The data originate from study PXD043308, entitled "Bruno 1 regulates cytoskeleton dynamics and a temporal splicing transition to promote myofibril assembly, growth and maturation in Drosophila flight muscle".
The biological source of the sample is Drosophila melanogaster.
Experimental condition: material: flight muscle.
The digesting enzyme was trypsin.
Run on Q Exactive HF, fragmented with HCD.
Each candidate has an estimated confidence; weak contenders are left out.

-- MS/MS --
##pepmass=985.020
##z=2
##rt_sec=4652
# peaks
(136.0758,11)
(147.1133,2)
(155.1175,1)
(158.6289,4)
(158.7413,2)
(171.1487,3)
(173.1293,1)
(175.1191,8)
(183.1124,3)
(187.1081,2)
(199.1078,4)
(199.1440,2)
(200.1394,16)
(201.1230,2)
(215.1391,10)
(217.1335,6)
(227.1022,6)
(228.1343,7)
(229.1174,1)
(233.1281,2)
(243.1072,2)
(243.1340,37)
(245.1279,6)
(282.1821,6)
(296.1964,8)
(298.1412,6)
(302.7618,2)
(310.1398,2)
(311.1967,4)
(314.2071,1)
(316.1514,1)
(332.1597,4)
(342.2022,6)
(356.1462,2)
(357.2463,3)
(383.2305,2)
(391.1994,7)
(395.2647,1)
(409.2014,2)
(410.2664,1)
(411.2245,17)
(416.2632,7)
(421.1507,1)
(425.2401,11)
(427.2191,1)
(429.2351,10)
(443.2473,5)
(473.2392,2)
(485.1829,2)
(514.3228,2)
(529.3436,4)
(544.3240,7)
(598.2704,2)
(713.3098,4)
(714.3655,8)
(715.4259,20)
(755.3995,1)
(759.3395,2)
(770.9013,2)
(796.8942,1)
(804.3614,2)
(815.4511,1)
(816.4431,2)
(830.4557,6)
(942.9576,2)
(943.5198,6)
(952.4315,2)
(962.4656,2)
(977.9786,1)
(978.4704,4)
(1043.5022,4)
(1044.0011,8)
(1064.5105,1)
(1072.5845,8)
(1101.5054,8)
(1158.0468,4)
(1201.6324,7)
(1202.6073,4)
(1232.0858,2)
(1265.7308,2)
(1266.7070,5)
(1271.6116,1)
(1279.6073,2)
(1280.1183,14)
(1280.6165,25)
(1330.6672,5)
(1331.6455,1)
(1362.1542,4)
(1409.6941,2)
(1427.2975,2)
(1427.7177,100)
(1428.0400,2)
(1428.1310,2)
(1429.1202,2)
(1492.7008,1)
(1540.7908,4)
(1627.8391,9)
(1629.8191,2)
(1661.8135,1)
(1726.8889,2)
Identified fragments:
m/z 175.1191: y1
m/z 416.2632: y3
m/z 529.3436: y4
m/z 715.4259: y5
m/z 830.4557: y6
m/z 943.5198: y7
m/z 1072.5845: y8
m/z 1201.6324: y9
m/z 1330.6672: y10
m/z 1427.7177: y11
m/z 714.3655: y11++
m/z 1540.7908: y12
m/z 770.9013: y12++
m/z 1627.8391: y13
m/z 1726.8889: y14
m/z 243.1340: b2
m/z 342.2022: b3
m/z 429.2351: b4
m/z 1409.6941: y11-H2O
m/z 411.2245: b4-H2O
m/z 215.1391: a2
m/z 314.2071: a3
m/z 173.1293: int(SL-CO)
m/z 183.1124: int(SL-H2O)
m/z 187.1081: int(VS)
m/z 199.1078: int(PE-CO)
m/z 201.1230: int(SL)
m/z 227.1022: int(PE)
m/z 229.1174: int(EV)
m/z 298.1412: int(EVS-H2O)
m/z 316.1514: int(EVS)
m/z 356.1462: int(PEE)
m/z 427.2191: int(SLPE)
m/z 598.2704: int(PEEEL)
Putative peptide: IEVSLPEEELDWIQLR (99%)
Molecular formula: C89H141N21O29
Bonds covered: 13 of 15
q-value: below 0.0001
Source protein: RE16337p (Dmel\CG9921, Q9VXH4)
Location: 5-20
Organism: Drosophila melanogaster
Measured neutral mass: 1968.025 Da
Stretches of unproven order: I1-E2, Q14-L15